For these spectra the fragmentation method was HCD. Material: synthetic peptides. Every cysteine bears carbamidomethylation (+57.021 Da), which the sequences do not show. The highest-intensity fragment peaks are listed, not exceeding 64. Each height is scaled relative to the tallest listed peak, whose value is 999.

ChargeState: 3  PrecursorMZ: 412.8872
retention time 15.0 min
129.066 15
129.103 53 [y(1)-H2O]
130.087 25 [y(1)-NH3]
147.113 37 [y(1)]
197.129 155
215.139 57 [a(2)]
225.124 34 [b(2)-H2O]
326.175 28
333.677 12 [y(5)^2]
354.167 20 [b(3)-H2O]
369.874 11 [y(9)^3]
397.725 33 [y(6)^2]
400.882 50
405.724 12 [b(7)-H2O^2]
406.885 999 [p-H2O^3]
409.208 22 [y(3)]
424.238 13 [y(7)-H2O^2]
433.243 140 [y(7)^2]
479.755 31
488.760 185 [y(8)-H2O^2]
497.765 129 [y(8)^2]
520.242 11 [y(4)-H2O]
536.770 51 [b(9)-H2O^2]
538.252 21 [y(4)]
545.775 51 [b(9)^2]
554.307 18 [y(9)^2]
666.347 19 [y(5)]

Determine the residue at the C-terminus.
K, that is, lysine.

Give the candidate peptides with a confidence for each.
EIEAKKEFDK - 99%